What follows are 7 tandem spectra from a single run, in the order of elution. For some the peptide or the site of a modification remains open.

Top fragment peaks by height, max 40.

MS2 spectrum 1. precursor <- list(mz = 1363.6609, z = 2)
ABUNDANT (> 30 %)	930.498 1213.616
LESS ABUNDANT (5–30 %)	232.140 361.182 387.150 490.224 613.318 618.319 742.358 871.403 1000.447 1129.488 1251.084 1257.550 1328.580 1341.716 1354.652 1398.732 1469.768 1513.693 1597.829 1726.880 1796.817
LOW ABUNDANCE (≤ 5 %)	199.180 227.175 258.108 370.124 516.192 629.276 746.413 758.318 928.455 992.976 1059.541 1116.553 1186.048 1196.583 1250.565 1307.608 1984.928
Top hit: ILEQEEEEEQAGKPGEPSKKEEGR [99%]
Bonds covered: 19 of 23; Protein match: Serrate RNA effector molecule homolog (SRRT, Q9BXP5); Species: Homo sapiens
Fragment ions: 1213.616 = y11 | 930.498 = y8 | 1354.652 = p-H2O++ | 1398.732 = y13 | 1469.768 = y14 | 1597.829 = y15 | 232.140 = y2 | 618.319 = y5 | 361.182 = y3 | 490.224 = y4 | 1129.488 = b9 | 1726.880 = y16 | 1796.817 = b16 | 1000.447 = b8 | 1341.716 = y12 | 387.150 = int. EQE | 1328.580 = b11 | 613.318 = b5 | 742.358 = b6 | 871.403 = b7 | 1513.693 = b13 | 1257.550 = b10 | 1250.565 = y22++ | 258.108 = int. EQ | 1186.048 = y21++ | 199.180 = a2 | 992.976 = y18++ | 1116.553 = y10 | 227.175 = b2 | 928.455 = y17++ | 1059.541 = y9 | 516.192 = int. EQEE | 746.413 = y6 | 1196.583 = y11-NH3

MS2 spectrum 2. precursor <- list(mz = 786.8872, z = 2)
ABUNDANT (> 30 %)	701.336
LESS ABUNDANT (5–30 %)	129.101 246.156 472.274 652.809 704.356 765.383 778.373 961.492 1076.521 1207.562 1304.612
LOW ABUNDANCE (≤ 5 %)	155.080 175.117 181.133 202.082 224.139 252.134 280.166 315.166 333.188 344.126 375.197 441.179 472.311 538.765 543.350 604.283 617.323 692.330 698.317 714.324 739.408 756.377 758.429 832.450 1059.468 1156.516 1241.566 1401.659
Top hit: (+43.01)-KPPMDEKSLEEAR [99%]
Bonds covered: 11 of 12
Fragment ions: 701.336 = y12++ | 1304.612 = y11 | 652.809 = y11++ | 778.373 = p-NH3++ | 246.156 = y2 | 961.492 = y8 | 704.356 = y6 | 1076.521 = y9 | 1207.562 = y10 | 175.117 = y1 | 832.450 = y7 | 1401.659 = y12 | 441.179 = int. PPMD | 604.283 = y10++ | 692.330 = y12-H2O++ | 252.134 = b2-NH3 | 698.317 = int. PPMDEK | 375.197 = y3 | 617.323 = y5 | 538.765 = y9++ | 344.126 = int. PMD

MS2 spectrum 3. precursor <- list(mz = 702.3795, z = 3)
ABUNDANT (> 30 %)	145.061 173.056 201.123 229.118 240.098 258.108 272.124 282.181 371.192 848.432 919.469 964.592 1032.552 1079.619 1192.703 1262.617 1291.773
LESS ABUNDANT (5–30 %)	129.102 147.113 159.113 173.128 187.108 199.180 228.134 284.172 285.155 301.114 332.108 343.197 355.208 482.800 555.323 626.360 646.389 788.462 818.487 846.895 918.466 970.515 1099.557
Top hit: (+43.01)-EVEENGIVLDPLKATHAVK [99%]
Bonds covered: 11 of 18; Protein match: Ceramide transfer protein (CERT1, Q9Y5P4); Species: Homo sapiens
Fragment ions: 173.056 = b1 | 964.592 = y9 | 145.061 = a1 | 272.124 = b2 | 1079.619 = y10 | 1192.703 = y11 | 1291.773 = y12 | 646.389 = y12++ | 285.155 = int. NGI | 129.102 = y1-H2O | 482.800 = y9++ | 147.113 = y1 | 159.113 = y3++ | 626.360 = y6 | 555.323 = y5 | 301.114 = int. ENG | 788.462 = y15++

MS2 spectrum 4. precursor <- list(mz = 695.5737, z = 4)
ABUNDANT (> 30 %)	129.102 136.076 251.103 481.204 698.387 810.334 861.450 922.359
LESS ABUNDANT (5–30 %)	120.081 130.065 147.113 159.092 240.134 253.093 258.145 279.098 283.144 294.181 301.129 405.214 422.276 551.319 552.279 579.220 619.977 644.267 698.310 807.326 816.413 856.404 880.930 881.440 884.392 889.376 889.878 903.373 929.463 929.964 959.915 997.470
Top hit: DYYHDLDPEEARDWLYFEKFK [99%]
Bonds covered: 14 of 20; Protein match: Heat shock 70 kDa protein 12B (HSPA12B, Q96MM6); Species: Homo sapiens
Fragment ions: 136.076 = Imm-Y | 251.103 = a2 | 922.359 = b7 | 129.102 = y1-H2O | 698.387 = y5 | 481.204 = int. HDLD | 861.450 = y6 | 810.334 = b13++ | 294.181 = y2 | 929.964 = y14++ isotope | 551.319 = y4 | 120.081 = Imm-F | 422.276 = y3 | 903.373 = b14++ | 240.134 = int. EK-H2O | 929.463 = y14++ | 816.413 = y12++ | 301.129 = int. YH | 807.326 = b6 | 253.093 = int. HD | 579.220 = b4 | 959.915 = b15++ | 147.113 = y1 | 159.092 = Imm-W | 698.310 = int. PEEARD | 619.977 = y14+++ | 405.214 = int. FEK | 279.098 = b2 | 552.279 = int. FEKF | 258.145 = int. EK | 880.930 = y13++

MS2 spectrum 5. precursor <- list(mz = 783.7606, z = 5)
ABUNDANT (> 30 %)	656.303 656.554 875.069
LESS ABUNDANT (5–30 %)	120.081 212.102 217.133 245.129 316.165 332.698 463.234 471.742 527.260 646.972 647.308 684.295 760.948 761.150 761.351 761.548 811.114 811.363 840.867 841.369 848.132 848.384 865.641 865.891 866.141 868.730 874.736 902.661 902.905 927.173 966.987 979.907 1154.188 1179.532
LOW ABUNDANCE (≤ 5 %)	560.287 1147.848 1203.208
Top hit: GGPPFAFVEFEDPRDAEDAVYGRDGYDYDGYRLR [60%]
Fragment ions: 875.069 = y22+++ isotope | 332.698 = y5++ | 471.742 = y7++ | 874.736 = y22+++ | 761.150 = y32^5 isotope | 212.102 = b3 | 761.548 = y32^5 3rd isotope | 647.308 = y16+++ isotope | 760.948 = y32^5 | 646.972 = y16+++ | 527.260 = b6 | 761.351 = y32^5 2nd isotope | 120.081 = Imm-F

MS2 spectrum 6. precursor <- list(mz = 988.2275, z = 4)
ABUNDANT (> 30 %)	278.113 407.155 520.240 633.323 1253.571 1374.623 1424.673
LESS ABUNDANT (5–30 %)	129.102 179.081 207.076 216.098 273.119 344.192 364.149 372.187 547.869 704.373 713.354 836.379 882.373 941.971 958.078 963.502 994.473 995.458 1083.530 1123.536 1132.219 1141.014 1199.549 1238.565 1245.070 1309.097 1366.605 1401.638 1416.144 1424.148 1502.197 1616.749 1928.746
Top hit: (+43.01)-YAELLVSQGVVNQPEYEEEISKYDKIC(+57.02)EEAFAR [99%]
Bonds covered: 16 of 32; Protein match: 2-oxoglutarate dehydrogenase complex component E1 (OGDH, Q02218); Species: Homo sapiens
Fragment ions: 1253.571 = y20++ | 407.155 = b3 | 520.240 = b4 | 278.113 = b2 | 1374.623 = y22++ | 633.323 = b5 | 1309.097 = y21-NH3++ | 1424.148 = y23++ | 882.373 = y7 | 273.119 = int. SQG | 216.098 = int. SQ | 1401.638 = y11 | 372.187 = int. VSQG | 179.081 = a1 | 995.458 = y8 | 994.473 = y16++ | 1616.749 = y13 | 207.076 = b1 | 1238.565 = y10 | 1123.536 = y9 | 1502.197 = y25++ | 1245.070 = y20-NH3++

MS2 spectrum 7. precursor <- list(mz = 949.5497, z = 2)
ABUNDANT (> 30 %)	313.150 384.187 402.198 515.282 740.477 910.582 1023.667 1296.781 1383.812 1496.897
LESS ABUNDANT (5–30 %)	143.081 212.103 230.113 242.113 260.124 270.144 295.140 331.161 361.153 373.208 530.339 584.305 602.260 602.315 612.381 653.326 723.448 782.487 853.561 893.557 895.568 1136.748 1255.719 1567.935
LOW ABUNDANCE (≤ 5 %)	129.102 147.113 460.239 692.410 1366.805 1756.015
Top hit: (+43.01)-VSTALSC(+57.02)LLGLPLRVQK [99%]
Bonds covered: 13 of 16; Protein match: RNA 3'-terminal phosphate cyclase (RTCA, O00442); Species: Homo sapiens
Fragment ions: 910.582 = y8 | 384.187 = b4-H2O | 1383.812 = y12 | 740.477 = y6 | 402.198 = b4 | 1023.667 = y9 | 313.150 = b3-H2O | 1496.897 = y13 | 515.282 = b5 | 1296.781 = y11 | 1136.748 = y10 | 853.561 = y7 | 242.113 = int. STA-H2O | 331.161 = b3 | 1567.935 = y14 | 143.081 = b1 | 602.315 = b6 | 723.448 = y6-NH3 | 373.208 = int. STAL | 260.124 = int. STA | 361.153 = int. LSC(+57.02) | 584.305 = b6-H2O | 530.339 = y4 | 212.103 = b2-H2O | 893.557 = y8-NH3 | 230.113 = b2 | 1756.015 = y16 | 692.410 = y12++ | 129.102 = y1-H2O | 147.113 = y1

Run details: The analysed material came from Homo sapiens. Sample conditions: clinical group: histologically normal; time: fetal; material: testis; extract: basic reversed-phase peptide fractionation; method: basic reversed-phase fractionation, LTQ Orbitrap Elite; fraction: 05. The proteins had been digested by trypsin. The technique used to fragment the peptides was HCD.